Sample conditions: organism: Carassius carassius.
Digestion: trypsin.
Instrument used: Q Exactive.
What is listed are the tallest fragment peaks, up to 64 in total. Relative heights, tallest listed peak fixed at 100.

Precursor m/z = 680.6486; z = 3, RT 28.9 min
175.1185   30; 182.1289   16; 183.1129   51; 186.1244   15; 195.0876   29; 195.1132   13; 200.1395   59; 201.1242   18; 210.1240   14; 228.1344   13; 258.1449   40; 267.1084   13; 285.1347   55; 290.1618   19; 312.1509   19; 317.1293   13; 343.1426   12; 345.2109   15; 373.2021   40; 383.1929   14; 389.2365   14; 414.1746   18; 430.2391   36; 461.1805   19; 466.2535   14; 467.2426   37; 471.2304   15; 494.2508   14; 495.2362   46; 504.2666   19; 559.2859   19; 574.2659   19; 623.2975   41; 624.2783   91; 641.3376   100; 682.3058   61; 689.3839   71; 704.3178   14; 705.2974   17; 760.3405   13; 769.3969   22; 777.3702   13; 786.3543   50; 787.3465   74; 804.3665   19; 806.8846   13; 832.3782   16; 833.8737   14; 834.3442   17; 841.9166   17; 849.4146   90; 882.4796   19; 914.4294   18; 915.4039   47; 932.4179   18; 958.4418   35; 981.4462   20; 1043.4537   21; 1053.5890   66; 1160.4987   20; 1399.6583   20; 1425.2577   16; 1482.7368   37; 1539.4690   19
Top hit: QVFHEYQQMC(+57.02)GKDIEK 0.99
Modified residues: carbamidomethylation on C10
Chemical formula: C88H134N24O28S2
Intensity explained: 47%
Bonds covered: 7 of 15
Measured neutral mass: 2038.924 Da
Fragment annotation: internal GK at 186.1244, a2 at 200.1395, b2-H2O at 210.1240, b2 at 228.1344, y2-H2O at 258.1449, internal HE at 267.1084, internal FH at 285.1347, b5-H2O^2 at 312.1509, y3 at 389.2365, internal FHE at 414.1746, internal C(+57.02)GKD at 461.1805, b4-H2O at 494.2508, b4-NH3 at 495.2362, y4 at 504.2666, b5-H2O at 623.2975, b5-NH3 at 624.2783, y6 at 689.3839, b6-H2O at 786.3543, b6-NH3 at 787.3465, b6 at 804.3665, y7 at 849.4146, b7-NH3 at 915.4039, b7 at 932.4179, b8-NH3 at 1043.4537